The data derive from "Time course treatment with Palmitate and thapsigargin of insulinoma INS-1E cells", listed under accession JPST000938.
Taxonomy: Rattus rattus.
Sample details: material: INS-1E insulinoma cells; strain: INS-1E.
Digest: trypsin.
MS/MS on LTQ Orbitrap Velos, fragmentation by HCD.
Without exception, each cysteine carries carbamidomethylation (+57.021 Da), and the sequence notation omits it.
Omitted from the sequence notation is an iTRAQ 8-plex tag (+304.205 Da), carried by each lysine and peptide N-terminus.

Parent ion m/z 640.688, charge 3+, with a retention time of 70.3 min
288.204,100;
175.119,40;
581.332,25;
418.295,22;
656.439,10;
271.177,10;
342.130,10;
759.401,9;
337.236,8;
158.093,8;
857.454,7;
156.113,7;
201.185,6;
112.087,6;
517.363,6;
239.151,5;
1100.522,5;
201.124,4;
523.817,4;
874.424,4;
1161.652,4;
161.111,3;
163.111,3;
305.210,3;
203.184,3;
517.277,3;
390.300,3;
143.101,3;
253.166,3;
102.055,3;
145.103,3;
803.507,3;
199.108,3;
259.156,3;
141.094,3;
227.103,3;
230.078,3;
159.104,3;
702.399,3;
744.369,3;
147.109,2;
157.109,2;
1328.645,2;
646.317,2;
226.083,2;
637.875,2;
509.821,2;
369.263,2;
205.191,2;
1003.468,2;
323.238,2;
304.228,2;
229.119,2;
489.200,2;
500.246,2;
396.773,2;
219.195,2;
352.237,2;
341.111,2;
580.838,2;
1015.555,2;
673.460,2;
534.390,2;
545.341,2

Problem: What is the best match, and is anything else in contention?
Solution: {"LVRFPEDLENDIR": "almost certain"}

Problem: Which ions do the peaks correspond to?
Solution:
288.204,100 y2;
175.119,40 y1;
581.332,25 b7 2+;
418.295,22 b1;
656.439,10 b3-NH3;
271.177,10 y2-NH3;
342.130,10 internal PED;
759.401,9 y6;
337.236,8 b3 2+;
158.093,8 y1-NH3;
857.454,7 unknown;
156.113,7 unknown;
201.185,6 unknown;
112.087,6 imm(R-NH3);
517.363,6 b2;
239.151,5 unknown;
1100.522,5 y9;
201.124,4 internal DL-CO;
523.817,4 b6 2+;
874.424,4 y7;
1161.652,4 b7;
161.111,3 unknown;
163.111,3 unknown;
305.210,3 cleaved tag;
203.184,3 unknown;
517.277,3 y4;
390.300,3 a1;
143.101,3 unknown;
253.166,3 unknown;
102.055,3 imm(E);
145.103,3 unknown;
803.507,3 b4-NH3;
199.108,3 internal PE-CO;
259.156,3 unknown;
141.094,3 unknown;
227.103,3 internal PE;
230.078,3 internal ND;
159.104,3 unknown;
702.399,3 b9 2+;
744.369,3 unknown;
147.109,2 unknown;
157.109,2 y1-H2O;
1328.645,2 unknown;
646.317,2 y5;
226.083,2 unknown;
637.875,2 b8 2+;
509.821,2 unknown;
369.263,2 unknown;
205.191,2 unknown;
1003.468,2 y8;
323.238,2 unknown;
304.228,2 unknown;
229.119,2 internal DL;
489.200,2 internal FPED;
500.246,2 y4-NH3;
396.773,2 unknown;
219.195,2 unknown;
352.237,2 unknown;
341.111,2 unknown;
580.838,2 unknown;
1015.555,2 unknown;
673.460,2 b3;
534.390,2 unknown;
545.341,2 unknown

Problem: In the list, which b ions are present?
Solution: b1, b2, b3, b6, b7, b8 and b9.

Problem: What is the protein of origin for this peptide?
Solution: Histone acetyltransferase type B catalytic subunit (Hat1, Q5M939, Rattus norvegicus), residues 37 to 49.

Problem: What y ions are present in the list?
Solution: y1, y2, y4, y5, y6, y7, y8 and y9.